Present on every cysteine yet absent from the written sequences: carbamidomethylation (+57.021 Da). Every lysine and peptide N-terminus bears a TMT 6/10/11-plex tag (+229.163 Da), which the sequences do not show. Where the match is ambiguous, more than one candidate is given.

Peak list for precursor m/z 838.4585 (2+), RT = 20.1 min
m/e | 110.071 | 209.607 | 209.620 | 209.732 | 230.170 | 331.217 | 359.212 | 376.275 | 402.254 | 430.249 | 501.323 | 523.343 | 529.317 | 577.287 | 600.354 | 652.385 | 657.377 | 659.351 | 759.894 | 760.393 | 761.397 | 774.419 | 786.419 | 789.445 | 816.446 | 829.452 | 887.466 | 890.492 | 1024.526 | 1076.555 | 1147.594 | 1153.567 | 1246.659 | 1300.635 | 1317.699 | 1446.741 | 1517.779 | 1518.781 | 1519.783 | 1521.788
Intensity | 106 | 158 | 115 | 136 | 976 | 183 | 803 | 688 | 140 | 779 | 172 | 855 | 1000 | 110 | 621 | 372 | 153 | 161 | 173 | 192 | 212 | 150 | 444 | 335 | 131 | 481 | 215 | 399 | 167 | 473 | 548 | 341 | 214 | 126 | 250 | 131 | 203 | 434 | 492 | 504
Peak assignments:
- 110.071: immonium H
- 230.170: cleaved tag
- 331.217: a(1)
- 359.212: b(1)
- 376.275: y(1)
- 402.254: a(2)
- 430.249: b(2)
- 501.323: a(3)
- 523.343: y(2)
- 529.317: b(3)
- 577.287: b(9)^2
- 600.354: b(4)
- 652.385: y(3)
- 657.377: b(5)
- 659.351: y(10)^2
- 786.419: b(6)
- 789.445: y(4)
- 829.452: precursor-18^2
- 887.466: b(7)
- 890.492: y(5)
- 1024.526: b(8)
- 1076.555: y(7)
- 1147.594: y(8)
- 1153.567: b(9)
- 1246.659: y(9)
- 1300.635: b(10)
- 1317.699: y(10)
Proposed peptide: EAVAGETHEFK
Estimated confidence: confident, 99%
Calculated monoisotopic mass: 1674.8983 Da
Share of listed intensity explained: 79%
Cleavages seen: 10 of 10
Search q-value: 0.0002
Protein's organism: Oceanidesulfovibrio marinus
Observed mass: 1674.902 Da
Order not shown by the fragments: none

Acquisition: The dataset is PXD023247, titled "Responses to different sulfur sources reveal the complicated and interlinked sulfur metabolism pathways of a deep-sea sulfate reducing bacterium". Sample organism: Oceanidesulfovibrio marinus. Conditions of this sample: run type: fraction series; strain: CS1; material: cells. Protease used: trypsin. Note that the data were acquired on Q Exactive Plus with HCD fragmentation.